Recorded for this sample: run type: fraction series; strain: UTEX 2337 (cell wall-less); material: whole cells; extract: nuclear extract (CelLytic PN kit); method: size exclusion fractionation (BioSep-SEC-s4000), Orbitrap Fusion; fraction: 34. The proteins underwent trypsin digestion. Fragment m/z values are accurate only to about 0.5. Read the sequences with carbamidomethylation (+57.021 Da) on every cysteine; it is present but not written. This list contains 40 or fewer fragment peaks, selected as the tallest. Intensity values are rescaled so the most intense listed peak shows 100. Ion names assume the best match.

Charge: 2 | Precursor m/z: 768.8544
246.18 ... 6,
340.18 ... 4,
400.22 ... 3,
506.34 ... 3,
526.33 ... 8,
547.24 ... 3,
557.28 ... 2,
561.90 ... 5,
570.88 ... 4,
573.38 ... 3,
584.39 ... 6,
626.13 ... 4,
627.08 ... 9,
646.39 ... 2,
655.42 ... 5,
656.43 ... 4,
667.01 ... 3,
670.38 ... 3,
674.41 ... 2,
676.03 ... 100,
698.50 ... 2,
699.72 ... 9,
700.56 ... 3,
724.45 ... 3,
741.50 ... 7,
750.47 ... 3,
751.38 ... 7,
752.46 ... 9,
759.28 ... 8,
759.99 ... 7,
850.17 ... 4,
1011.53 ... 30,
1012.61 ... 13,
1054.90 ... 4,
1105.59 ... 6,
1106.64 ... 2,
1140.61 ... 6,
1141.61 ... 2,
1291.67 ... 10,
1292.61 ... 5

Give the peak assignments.
m/z 246.18: y2+ +AR
m/z 547.24: y5+ +EGD
m/z 646.39: y6+ +V
m/z 1011.53: y9+ +PMH
m/z 506.34: y9++
m/z 1140.61: y10+ +E
m/z 570.88: y10++
m/z 676.03: y12++ +PI
m/z 526.33: b5+
m/z 1291.67: b12+
m/z 400.22: y4-H2O+
m/z 759.99: p-H2O++
m/z 1012.61: y9+ iso1
m/z 1141.61: y10+ iso1
m/z 1292.61: b12+ iso1

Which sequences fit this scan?
1. ADPIEPMHVEGDAR, high

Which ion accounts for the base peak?
That's y12++ at m/z 676.03, in other words the last 12 residues (PIEPMHVEGDAR), charge 2+.

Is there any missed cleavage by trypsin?
No, none.